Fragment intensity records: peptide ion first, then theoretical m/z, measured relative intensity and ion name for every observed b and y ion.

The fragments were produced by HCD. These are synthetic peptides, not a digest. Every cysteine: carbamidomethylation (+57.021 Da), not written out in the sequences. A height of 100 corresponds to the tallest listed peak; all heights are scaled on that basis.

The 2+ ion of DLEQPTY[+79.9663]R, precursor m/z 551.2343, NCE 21
175.1190  1 "y1"
229.1183  23 "b2"
308.6282  7 "y4²⁺"
358.1609  25 "b3"
372.6574  7 "y5²⁺"
418.1486  2 "y2"
437.1787  20 "y6²⁺"
486.2195  18 "b4"
493.7208  2 "y7²⁺"
616.2491  100 "y4"
744.3076  14 "y5"
873.3502  10 "y6"

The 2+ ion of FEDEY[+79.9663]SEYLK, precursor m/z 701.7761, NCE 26
147.1128  15 "y1"
260.1969  10 "y2"
277.1183  50 "b2"
392.1452  9 "b3"
423.2602  3 "y3"
563.7206  11 "y8²⁺"
628.2419  10 "y9²⁺"
639.3348  12 "y5"
764.2175  3 "b5"
882.3645  17 "y6"
1011.4070  14 "y7"
1126.4340  100 "y8"

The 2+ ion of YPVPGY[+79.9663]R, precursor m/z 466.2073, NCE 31
175.1190  7 "y1"
261.1234  24 "b2"
286.6151  15 "y4²⁺"
360.1918  3 "b3"
384.6757  2 "y6²⁺"
475.1701  4 "y3"
572.2228  100 "y4"
671.2913  18 "y5"
768.3440  9 "y6"

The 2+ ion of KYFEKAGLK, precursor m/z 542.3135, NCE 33
147.1128  20 "y1"
260.1969  4 "y2"
292.1656  10 "b2"
317.2183  10 "y3"
388.2554  23 "y4"
396.7343  2 "y7²⁺"
439.2340  4 "b3"
478.2660  11 "y8²⁺"
516.3504  19 "y5"
568.2766  6 "b4"
645.3930  23 "y6"
767.4086  2 "b6"
792.4614  100 "y7"
824.4301  2 "b7"
937.5142  14 "b8"
955.5247  95 "y8"

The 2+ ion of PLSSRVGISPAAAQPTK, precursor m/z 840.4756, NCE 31
147.1128  13 "y1"
211.1441  4 "b2"
248.1605  11 "y2"
345.2133  100 "y3"
449.2613  3 "b9²⁺"
473.2718  3 "y4"
533.3062  10 "b11²⁺"
541.3093  3 "b5"
544.3090  8 "y5"
568.8248  17 "b12²⁺"
604.3433  10 "b13²⁺"
615.3461  2 "y6"
668.3726  9 "b14²⁺"
735.4072  7 "y15²⁺"
767.4229  3 "b16²⁺"
783.4359  7 "y8"
810.4832  9 "b8"
870.4680  4 "y9"
897.5153  13 "b9"
1040.5735  3 "y11"
1065.6051  6 "b11"
1136.6422  11 "b12"
1207.6793  26 "b13"
1335.7379  69 "b14"

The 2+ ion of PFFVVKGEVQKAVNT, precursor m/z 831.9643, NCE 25
234.1084  17 "y2"
245.1284  25 "b2"
392.1969  40 "b3"
491.2653  44 "b4"
532.3090  11 "y5"
590.3337  40 "b5"
630.3610  11 "b11²⁺"
660.3675  11 "y6"
665.8795  59 "b12²⁺"
709.9037  15 "y13²⁺"
715.4138  100 "b13²⁺"
718.4286  12 "b6"
759.4359  7 "y7"
772.4352  65 "b14²⁺"
783.4379  10 "y14²⁺"
904.4927  8 "b8"
945.5000  31 "y9"
1003.5612  11 "b9"
1073.5950  29 "y10"
1131.6198  17 "b10"
1172.6633  20 "y11"
1259.7147  5 "b11"
1429.8202  8 "b13"

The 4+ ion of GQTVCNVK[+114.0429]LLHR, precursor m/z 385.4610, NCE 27
156.5926  3 "y2²⁺"
175.1190  32 "y1"
186.0873  32 "b2"
213.1346  2 "y3²⁺"
269.6766  6 "y4²⁺"
287.1350  7 "b3"
293.8556  2 "y6³⁺"
312.1779  51 "y2"
385.2135  24 "y8³⁺"
386.2034  9 "b4"
390.7456  70 "y5²⁺"
418.2363  6 "y9³⁺"
425.2619  56 "y3"
440.2798  36 "y6²⁺"
451.9189  1 "y10³⁺"
497.3012  30 "y7²⁺"
538.3460  61 "y4"
577.3166  100 "y8²⁺"
626.8508  12 "y9²⁺"
780.4839  27 "y5"
879.5523  9 "y6"
993.5952  2 "y7"

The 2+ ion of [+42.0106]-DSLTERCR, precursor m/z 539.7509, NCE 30
175.1190  3 "y1"
245.0768  3 "b2"
335.1496  2 "y2"
358.1609  2 "b3"
361.1741  1 "y5²⁺"
417.7162  1 "y6²⁺"
459.2086  1 "b4"
461.2322  100 "y7²⁺"
491.2507  1 "y3"

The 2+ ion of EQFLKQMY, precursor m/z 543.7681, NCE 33
182.0812  100 "y1"
258.1085  39 "b2"
313.1216  13 "y2"
405.1768  14 "b3"
441.1802  11 "y3"
569.2752  59 "y4"
646.3559  5 "b5"
682.3593  20 "y5"
774.4145  19 "b6"
829.4277  23 "y6"
905.4550  5 "b7"

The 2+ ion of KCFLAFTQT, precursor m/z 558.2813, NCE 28
120.0655  100 "y1"
248.1241  8 "y2"
349.1718  7 "y3"
434.7229  8 "b7²⁺"
549.2853  37 "b4"
620.3225  50 "b5"
767.3909  28 "b6"
868.4386  15 "b7"
996.4971  5 "b8"

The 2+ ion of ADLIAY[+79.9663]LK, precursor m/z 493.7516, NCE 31
147.1128  3 "y1"
187.0713  13 "b2"
260.1969  9 "y2"
300.1554  25 "b3"
344.1775  2 "y5²⁺"
400.7195  1 "y6²⁺"
413.2395  2 "b4"
503.2265  17 "y3"
574.2637  100 "y4"
687.3477  52 "y5"
800.4318  15 "y6"
915.4587  4 "y7"

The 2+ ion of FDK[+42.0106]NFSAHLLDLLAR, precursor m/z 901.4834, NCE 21
175.1190  6 "y1"
246.1561  8 "y2"
359.2401  7 "y3"
433.2082  9 "b3"
472.3242  62 "y4"
547.2511  8 "b4"
587.3511  11 "y5"
685.3830  9 "y12²⁺"
694.3195  11 "b5"
700.4352  12 "y6"
770.4357  100 "y13²⁺"
813.5193  19 "y7"
827.9492  10 "y14²⁺"
950.5782  27 "y8"
989.4476  10 "b8"
1102.5316  10 "b9"
1108.6473  27 "y10"
1330.6426  51 "b11"
1369.7587  10 "y12"
1443.7267  6 "b12"

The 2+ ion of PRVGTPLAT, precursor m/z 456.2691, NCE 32
120.0655  56 "y1"
191.1026  23 "y2"
254.1611  2 "b2"
256.1530  7 "b5²⁺"
304.6794  25 "b6²⁺"
353.2296  3 "b3"
361.2214  2 "b7²⁺"
396.7400  4 "b8²⁺"
401.2395  3 "y4"
410.2510  4 "b4"
511.2987  97 "b5"
608.3515  4 "b6"
721.4355  100 "b7"
792.4727  30 "b8"